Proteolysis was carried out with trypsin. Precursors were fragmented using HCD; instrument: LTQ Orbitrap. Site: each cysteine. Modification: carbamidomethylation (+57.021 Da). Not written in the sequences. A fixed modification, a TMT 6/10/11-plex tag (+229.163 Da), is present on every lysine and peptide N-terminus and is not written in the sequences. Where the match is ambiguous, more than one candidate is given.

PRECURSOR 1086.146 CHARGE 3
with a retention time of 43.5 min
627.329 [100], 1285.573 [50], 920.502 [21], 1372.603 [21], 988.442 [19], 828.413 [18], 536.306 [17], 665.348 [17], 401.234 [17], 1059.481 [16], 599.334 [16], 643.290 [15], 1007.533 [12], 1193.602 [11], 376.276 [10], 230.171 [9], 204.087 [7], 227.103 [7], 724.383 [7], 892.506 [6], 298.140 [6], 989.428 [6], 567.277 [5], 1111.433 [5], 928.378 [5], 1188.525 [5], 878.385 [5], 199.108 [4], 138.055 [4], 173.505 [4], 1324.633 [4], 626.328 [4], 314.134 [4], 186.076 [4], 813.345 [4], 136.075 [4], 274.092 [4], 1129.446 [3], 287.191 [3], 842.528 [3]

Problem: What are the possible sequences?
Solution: GNPEPPVSGEM[Oxidation]DDNSLSPEACYECK
Reliability: good

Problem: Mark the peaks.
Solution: 627.329 b4, 1285.573 y8, 920.502 b7, 1372.603 y9, 988.442 y5, 828.413 y4, 536.306 y2, 665.348 y3, 401.234 b2, 1059.481 y6, 599.334 a4, 643.290 y8^2, 1007.533 b8, 1193.602 b10, 376.276 y1, 230.171 intact tag, 227.103 PE internal, 724.383 b5, 892.506 a7, 298.140 PEA internal, 567.277 PPVSGE internal, 1188.525 y7, 199.108 PE-CO internal, 314.134 SPE internal, 136.075 immonium Y, 287.191 b1